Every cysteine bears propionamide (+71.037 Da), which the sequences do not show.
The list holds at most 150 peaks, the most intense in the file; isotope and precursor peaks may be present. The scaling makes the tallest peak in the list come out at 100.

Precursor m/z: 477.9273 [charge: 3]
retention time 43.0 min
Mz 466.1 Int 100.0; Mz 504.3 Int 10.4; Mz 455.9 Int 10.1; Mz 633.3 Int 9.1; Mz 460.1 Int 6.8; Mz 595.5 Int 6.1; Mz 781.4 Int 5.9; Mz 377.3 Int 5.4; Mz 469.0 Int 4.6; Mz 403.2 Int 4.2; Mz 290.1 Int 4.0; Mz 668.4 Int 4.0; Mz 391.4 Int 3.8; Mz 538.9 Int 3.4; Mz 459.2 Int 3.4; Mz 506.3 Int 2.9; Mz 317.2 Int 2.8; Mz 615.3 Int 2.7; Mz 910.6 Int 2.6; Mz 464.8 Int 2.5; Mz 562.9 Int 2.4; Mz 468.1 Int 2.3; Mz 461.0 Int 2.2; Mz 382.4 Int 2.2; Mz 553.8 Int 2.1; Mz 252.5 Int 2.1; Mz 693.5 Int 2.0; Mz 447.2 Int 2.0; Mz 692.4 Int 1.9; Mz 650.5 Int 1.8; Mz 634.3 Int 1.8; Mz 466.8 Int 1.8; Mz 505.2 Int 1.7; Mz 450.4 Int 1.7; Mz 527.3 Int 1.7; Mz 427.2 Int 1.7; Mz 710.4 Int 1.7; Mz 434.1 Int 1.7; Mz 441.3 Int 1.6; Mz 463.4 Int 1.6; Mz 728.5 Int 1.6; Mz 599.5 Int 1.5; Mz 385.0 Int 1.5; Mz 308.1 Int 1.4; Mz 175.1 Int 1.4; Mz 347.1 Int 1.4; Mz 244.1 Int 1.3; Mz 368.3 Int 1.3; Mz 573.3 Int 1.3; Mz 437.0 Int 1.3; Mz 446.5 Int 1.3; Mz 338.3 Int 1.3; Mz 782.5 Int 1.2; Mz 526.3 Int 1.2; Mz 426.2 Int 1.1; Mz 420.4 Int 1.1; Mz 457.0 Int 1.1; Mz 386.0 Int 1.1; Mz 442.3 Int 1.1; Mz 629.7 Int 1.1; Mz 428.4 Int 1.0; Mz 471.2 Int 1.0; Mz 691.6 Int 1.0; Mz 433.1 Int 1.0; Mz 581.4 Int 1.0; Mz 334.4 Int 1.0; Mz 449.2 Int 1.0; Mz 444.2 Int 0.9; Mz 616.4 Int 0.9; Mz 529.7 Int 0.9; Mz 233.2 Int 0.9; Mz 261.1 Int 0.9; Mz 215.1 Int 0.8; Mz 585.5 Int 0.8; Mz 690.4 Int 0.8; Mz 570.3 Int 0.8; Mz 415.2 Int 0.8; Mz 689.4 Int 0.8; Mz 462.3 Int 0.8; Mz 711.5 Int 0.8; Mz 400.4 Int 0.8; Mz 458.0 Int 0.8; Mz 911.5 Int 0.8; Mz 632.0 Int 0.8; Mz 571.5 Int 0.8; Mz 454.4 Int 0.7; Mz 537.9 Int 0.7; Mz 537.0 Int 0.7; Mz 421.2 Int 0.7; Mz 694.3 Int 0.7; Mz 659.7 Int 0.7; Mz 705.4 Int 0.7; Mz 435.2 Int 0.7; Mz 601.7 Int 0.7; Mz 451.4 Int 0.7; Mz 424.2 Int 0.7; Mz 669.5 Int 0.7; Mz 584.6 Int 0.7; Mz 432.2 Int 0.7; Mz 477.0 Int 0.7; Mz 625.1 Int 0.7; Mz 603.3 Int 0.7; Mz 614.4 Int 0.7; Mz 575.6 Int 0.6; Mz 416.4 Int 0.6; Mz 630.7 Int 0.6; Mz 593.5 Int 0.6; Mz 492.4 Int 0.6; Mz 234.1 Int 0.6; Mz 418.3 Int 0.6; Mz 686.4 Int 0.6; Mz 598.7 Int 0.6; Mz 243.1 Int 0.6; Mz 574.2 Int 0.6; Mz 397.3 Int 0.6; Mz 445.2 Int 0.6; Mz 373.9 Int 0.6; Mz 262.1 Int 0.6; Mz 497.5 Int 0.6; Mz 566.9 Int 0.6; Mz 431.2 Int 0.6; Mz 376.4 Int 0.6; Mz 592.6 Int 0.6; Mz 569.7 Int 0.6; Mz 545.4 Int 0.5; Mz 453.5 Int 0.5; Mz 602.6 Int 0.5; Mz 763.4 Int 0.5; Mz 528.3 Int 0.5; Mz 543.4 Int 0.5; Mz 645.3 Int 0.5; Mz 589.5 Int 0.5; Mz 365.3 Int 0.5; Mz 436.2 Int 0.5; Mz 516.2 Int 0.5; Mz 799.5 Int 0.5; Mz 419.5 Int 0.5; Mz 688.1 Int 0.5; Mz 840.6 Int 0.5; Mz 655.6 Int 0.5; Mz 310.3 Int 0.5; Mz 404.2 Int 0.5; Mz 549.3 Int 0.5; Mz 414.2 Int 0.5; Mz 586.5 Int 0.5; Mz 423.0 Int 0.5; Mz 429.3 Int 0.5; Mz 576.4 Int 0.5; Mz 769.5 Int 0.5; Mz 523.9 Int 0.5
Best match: EIIKDSIETIDR (almost certain)
Mods: none | Molecular formula: C61H106N16O23 | Residues whose order the peaks leave open: E1-I2, K4-I7, D11-R12
Ion assignments:
290.1 y2
317.2 y5++
403.2 y3
404.2 y3 iso1
455.9 b8-H2O++
464.8 b8++
504.3 y4
505.2 y4 iso1
506.3 b9-H2O++
538.9 y9++
562.9 b10-H2O++
595.5 y10++
615.3 y5-H2O
616.4 y5-H2O iso1
633.3 y5
634.3 y5 iso1
668.4 b6-H2O
669.5 b6-H2O iso1
781.4 b7-H2O
782.5 b7-H2O iso1
910.6 b8-H2O
911.5 b8-H2O iso1

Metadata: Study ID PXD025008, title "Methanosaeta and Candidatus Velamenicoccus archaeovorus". Experimental condition: run type: fraction series; organism: Methanosaeta and Candidatus Velamenicoccus archaeovorus (enrichment culture); material: cells; medium: methanogenic medium with limonene as carbon source; extract: 10 000 S pellet (10kS cells); fraction: gel slice 02. The digestion used trypsin. The instrument was LTQ Orbitrap Velos, and the fragmentation method was CID. Fragment masses are of low resolution, good to about 0.5 m/z.